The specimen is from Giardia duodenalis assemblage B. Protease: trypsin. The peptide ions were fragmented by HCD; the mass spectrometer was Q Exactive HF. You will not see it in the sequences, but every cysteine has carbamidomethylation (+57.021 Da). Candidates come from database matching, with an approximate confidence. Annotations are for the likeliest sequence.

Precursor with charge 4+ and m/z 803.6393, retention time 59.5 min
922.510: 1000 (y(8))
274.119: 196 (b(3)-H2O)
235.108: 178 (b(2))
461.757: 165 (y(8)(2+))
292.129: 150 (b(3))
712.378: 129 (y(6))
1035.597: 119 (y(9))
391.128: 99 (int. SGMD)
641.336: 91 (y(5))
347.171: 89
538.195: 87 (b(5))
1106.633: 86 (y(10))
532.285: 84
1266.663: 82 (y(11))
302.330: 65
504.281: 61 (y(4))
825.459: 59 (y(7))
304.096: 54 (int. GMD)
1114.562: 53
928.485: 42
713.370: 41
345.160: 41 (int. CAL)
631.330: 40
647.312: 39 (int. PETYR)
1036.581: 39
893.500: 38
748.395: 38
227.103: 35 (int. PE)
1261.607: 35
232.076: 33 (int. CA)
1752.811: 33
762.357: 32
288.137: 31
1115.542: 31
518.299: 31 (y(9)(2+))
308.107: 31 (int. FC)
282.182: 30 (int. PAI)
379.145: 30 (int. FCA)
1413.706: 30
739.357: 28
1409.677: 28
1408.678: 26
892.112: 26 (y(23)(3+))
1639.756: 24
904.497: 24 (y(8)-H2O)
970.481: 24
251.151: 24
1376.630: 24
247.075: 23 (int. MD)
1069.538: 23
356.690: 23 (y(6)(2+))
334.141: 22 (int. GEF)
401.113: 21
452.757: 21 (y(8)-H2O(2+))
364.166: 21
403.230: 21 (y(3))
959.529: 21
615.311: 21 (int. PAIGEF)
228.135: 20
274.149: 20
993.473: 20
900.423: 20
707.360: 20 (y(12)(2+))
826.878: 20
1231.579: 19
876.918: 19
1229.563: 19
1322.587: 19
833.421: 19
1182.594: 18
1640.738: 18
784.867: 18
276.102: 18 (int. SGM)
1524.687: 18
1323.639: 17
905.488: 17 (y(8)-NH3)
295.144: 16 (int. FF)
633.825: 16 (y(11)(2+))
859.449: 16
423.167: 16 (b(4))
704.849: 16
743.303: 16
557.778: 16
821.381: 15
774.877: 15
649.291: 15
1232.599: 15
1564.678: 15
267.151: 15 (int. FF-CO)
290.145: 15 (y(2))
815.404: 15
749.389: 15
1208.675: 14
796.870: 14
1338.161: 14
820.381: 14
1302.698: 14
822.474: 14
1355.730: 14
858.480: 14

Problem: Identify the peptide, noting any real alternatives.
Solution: FSGMDPETYRPAIGEFFCALPIAHTIDR [0.99]

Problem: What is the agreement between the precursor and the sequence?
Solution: Since the calculated m/z is 803.6389, the error works out to +0.4 ppm.

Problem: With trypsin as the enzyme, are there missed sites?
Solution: No.

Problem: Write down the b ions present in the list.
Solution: b2, b3, b4 and b5.